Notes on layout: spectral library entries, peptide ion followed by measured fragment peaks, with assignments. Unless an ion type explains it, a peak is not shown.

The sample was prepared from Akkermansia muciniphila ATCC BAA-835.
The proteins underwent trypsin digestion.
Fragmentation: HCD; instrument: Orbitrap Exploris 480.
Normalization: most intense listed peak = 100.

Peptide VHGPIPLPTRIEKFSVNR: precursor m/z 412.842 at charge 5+
730.4236: 9 = y12 2+
725.4327: 6 = PTRIEK internal
673.8808: 100 = y11 2+
665.3698: 8 = y11-NH3 2+
664.8769: 3 = y11-H2O 2+
625.3544: 8 = y10 2+
622.3307: 10 = y5
597.3362: 4 = PTRIE internal
519.6360: 6 = y13 3+
504.2929: 27 = b5
487.2844: 5 = y12 3+
476.3004: 4 = a5
475.2625: 16 = y4
449.5895: 55 = y11 3+
388.2315: 4 = y3
301.1762: 7 = b6 2+
294.1566: 6 = b3
289.1606: 3 = y2
237.1343: 9 = b2
211.1442: 9 = PI internal
183.1492: 33 = PI-CO internal
175.1202: 2 = y1
120.0809: 6 = immonium F
Est. probability: 0.99

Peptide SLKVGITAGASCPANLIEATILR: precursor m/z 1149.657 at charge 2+
1871.0200: 39 = y19
1700.9117: 86 = y17
1599.8542: 52 = y16
1528.8181: 100 = y15
1471.8135: 27 = y14
1400.7626: 63 = y13
1313.7296: 33 = y12
1210.7180: 70 = y11
1140.6329: 28 = prec-H2O 2+
1088.5699: 22 = b12
1050.0942: 55 = y21 2+ isotope
1049.6014: 34 = y21 2+
898.5407: 33 = b10
815.5063: 17 = y7
770.4778: 43 = b8
702.4169: 23 = y6
699.4432: 29 = b7
598.3931: 77 = b6
573.3765: 24 = y5
485.3093: 45 = b5
428.2870: 93 = b4
410.2762: 25 = b4-H2O
398.2772: 34 = LKVG internal
329.2191: 31 = b3
175.1193: 23 = y1
Est. probability: 0.90

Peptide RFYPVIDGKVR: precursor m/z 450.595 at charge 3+
687.4156: 47 = y6
663.3635: 59 = b5
635.3664: 24 = a5
597.3438: 25 = y10 2+
574.3318: 74 = y5
467.2404: 100 = b3
459.3048: 41 = y4
175.1189: 23 = y1
Est. probability: 0.99